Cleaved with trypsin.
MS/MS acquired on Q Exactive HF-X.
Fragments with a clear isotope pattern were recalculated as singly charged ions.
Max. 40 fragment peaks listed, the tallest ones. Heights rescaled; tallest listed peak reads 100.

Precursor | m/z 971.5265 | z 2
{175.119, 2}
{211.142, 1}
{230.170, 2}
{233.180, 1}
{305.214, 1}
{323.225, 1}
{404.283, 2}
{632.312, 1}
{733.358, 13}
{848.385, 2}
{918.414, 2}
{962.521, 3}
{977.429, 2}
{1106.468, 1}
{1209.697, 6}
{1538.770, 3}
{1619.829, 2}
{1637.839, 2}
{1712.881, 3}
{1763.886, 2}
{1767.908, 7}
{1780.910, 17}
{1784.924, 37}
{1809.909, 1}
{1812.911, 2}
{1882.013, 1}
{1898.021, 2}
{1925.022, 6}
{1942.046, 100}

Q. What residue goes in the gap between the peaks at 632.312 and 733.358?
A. The observed gap, 101.046, agrees with the residue mass of threonine (T), 101.048.

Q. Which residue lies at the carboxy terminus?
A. The residue is arginine (R).

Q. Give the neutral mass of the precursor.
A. (m/z − 1.00728) × 2 = 1941.038 Da.

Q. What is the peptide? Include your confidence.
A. (tmtpro)-VK(tmtpro)EEDTGGTGQGR (very high, 99%)

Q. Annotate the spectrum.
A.
- 175.12: y1
- 305.21: whole tag
- 404.28: b1
- 632.31: y7
- 733.36: y8
- 848.39: y9
- 962.52: precursor-H2O 2+
- 977.43: y10
- 1106.47: y11
- 1209.70: b5
- 1538.77: y12
- 1942.05: precursor